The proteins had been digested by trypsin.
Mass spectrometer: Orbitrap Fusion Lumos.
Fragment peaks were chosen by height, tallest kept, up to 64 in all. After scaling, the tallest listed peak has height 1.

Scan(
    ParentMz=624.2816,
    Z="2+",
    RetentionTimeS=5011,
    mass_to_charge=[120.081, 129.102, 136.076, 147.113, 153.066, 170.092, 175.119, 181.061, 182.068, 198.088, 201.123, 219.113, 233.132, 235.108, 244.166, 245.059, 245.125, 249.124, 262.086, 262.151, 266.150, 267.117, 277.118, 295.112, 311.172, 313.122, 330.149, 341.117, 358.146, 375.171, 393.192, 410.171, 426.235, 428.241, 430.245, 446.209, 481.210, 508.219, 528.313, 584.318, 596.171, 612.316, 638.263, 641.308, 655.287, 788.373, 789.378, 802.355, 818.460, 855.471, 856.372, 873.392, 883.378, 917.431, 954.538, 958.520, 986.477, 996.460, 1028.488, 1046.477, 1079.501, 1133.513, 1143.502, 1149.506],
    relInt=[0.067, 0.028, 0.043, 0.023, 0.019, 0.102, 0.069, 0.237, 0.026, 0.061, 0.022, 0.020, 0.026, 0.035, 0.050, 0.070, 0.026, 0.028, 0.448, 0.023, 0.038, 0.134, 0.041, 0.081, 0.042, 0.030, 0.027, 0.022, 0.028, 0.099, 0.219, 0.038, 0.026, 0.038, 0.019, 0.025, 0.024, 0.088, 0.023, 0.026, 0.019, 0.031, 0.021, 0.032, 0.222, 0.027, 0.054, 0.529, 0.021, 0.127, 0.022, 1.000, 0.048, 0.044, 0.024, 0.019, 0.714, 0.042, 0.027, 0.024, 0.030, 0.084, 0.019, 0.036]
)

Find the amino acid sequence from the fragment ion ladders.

The precursor at m/z 624.2816, charge 2+, has a neutral mass of 1246.549 Da.

y ladder as read from the C-terminus, with water plus a proton (19.018) as the base:
y1 175.119: +156.101 = R
y2 262.151: +87.032 = S
y3 393.192: +131.041 = M
y4 508.219: +115.027 = D
y5 655.287: +147.068 = F
y6 802.355: +147.068 = F
y7 873.392: +71.037 = A
y8 986.477: +113.085 = L/I
y9 1133.513: +147.036 = M(+15.99)
The last y ion falls 114.04 short of MH+, which corresponds to N

b series, read from the N-terminus, beginning at a proton (1.007):
b2 262.086: +261.079 = a gap that fits C(+57.02) + T, or M(+15.99) + N (order open)
b3 375.171: +113.085 = L/I
b4 446.209: +71.038 = A

For the matched peptide, NM[+15.9949]IAFFDMSR, the calculated mass is 1246.547 Da. The ladders do not distinguish L from I.

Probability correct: 0.99
Peak identities: 120.08 is imm F; 175.12 is y1; 198.09 is b2-CH4SO; 219.11 is int AF; 245.06 is b2-NH3; 245.13 is y2-NH3; 262.09 is b2; 262.15 is y2; 311.17 is b3-CH4SO; 358.15 is b3-NH3; 375.17 is b3; 393.19 is y3; 410.17 is int FFD; 446.21 is b4; 481.21 is int AFFD; 508.22 is y4; 638.26 is y5-NH3; 655.29 is y5; 802.36 is y6; 856.37 is y7-NH3; 873.39 is y7; 986.48 is y8; 1133.51 is y9